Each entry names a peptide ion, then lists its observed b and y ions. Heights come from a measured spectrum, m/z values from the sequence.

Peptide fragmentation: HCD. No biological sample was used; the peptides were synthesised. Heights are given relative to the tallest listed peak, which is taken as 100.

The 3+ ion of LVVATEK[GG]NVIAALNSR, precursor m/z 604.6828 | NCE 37
(175.119 5) y1+ / (213.160 42) b2+ /
(262.151 4) y2+ / (312.228 7) b3+ /
(376.194 12) y3+ / (383.265 2) b4+ /
(489.278 17) y4+ / (560.315 34) y5+ /
(600.346 2) y10++ / (631.352 100) y6+ /
(715.392 2) y12++ / (744.436 66) y7+ /
(800.444 2) y14++ / (819.465 1) b15++ /
(843.505 17) y8+ / (855.493 1) b7+ /
(957.548 26) y9+ / (969.536 3) b8+ /
(1068.605 3) b9+ / (1199.686 7) y10+ /
(1328.728 2) y11+ / (1429.776 2) y12+

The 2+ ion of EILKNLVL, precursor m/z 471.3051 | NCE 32
(132.102 100) y1+ / (231.170 20) y2+ /
(243.134 24) b2+ / (356.224 40) b6++ /
(484.313 11) b4+ / (586.392 13) y5+ /
(598.356 32) b5+ / (699.476 18) y6+ /
(711.440 82) b6+ / (810.508 9) b7+

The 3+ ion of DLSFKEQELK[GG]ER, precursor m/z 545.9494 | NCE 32
(175.119 9) y1+ / (229.118 25) b2+ /
(304.162 14) y2+ / (316.150 4) b3+ /
(330.195 3) y4++ / (546.299 36) y3+ /
(587.315 50) y8++ / (659.383 26) y4+ /
(660.849 23) y9++ / (666.843 1) b10++ /
(704.365 100) y10++ / (720.356 2) b6+ /
(760.907 1) y11++ / (788.426 17) y5+ /
(848.415 2) b7+ / (916.485 21) y6+ /
(977.457 3) b8+ / (1045.527 30) y7+ /
(1173.622 6) y8+

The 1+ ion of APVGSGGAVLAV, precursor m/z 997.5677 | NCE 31
(169.097 10) b2+ / (268.166 9) b3+ /
(325.187 9) b4+ / (412.219 7) b5+ /
(469.241 6) b6+ / (526.262 51) b7+ /
(597.299 92) b8+ / (696.367 100) b9+ /
(809.452 52) b10+ / (880.489 16) b11+ /
(926.531 6) y11+

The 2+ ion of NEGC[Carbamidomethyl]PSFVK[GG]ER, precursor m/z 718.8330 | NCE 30
(175.119 4) y1+ / (244.093 27) b2+ /
(301.114 12) b3+ / (304.162 3) y2+ /
(461.145 11) b4+ / (488.764 17) y7++ /
(546.299 8) y3+ / (568.779 6) y8++ /
(597.290 2) y9++ / (645.368 6) y4+ /
(792.436 5) y5+ / (879.468 6) y6+ /
(976.521 100) y7+ / (1136.552 6) y8+ /
(1193.573 20) y9+

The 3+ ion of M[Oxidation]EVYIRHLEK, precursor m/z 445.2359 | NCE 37
(147.113 100) y1+ / (263.653 4) y4++ /
(276.155 30) y2+ / (277.085 13) b2+ /
(341.703 8) y5++ / (376.154 6) b3+ /
(389.239 17) y3+ / (398.245 19) y6++ /
(404.705 11) b6++ / (479.777 55) y7++ /
(526.298 17) y4+ / (529.311 19) y8++ /
(682.399 30) y5+ / (795.484 29) y6+ /
(808.402 24) b6+ / (958.547 26) y7+